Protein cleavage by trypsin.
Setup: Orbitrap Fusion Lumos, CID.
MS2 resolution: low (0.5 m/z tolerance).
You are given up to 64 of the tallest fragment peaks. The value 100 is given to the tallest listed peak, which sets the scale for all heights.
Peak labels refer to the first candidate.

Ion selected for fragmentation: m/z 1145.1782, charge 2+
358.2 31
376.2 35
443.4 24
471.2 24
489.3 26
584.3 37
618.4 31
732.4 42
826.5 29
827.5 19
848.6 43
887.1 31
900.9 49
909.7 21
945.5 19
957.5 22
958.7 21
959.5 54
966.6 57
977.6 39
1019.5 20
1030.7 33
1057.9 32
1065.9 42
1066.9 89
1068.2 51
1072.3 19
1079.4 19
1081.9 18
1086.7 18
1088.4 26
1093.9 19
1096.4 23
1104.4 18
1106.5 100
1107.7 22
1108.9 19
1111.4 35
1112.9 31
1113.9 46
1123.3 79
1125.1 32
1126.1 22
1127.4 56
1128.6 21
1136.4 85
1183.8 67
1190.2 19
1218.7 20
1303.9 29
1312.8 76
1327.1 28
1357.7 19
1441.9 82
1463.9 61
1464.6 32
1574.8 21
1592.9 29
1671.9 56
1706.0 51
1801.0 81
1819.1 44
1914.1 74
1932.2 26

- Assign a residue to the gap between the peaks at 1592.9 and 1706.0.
  gap=113.1; residue=leucine or isoleucine (L/I); residue mass=113.1

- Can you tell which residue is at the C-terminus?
  Lysine, i.e. K.

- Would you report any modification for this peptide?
  Yes, record a TMT 6/10/11-plex tag on the N-terminus, a TMT 6/10/11-plex tag on K6 and a TMT 6/10/11-plex tag on K13.

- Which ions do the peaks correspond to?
  b1: 358.2
y1: 376.2
a2: 443.4
b2: 471.2
y2: 489.3
b3: 584.3
y3: 618.4
y8++: 732.4
b5: 826.5
b5 iso1: 827.5
y5: 848.6
b12++ or y12-H2O++: 957.5
y12++: 966.6
y6: 977.6
y7: 1106.5
y7 iso1: 1107.7
p-H2O++: 1136.4
b6: 1183.8
b7: 1312.8
b8: 1441.9
y8: 1463.9
y9-H2O: 1574.8
y9: 1592.9
b10: 1671.9
y10: 1706.0
b11: 1801.0
y11: 1819.1
b12: 1914.1
y12: 1932.2

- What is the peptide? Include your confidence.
  (+229.16)-QIILEK(+229.16)EETEELK(+229.16)
Probability: 99%

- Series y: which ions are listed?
  y1, y2, y3, y5, y6, y7, y8, y9, y10, y11 and y12.

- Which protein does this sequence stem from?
  X-ray repair cross-complementing protein 6 (XRCC6, P12956), residues 326 to 338.

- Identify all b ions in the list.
  b1, b2, b3, b5, b6, b7, b8, b10, b11 and b12.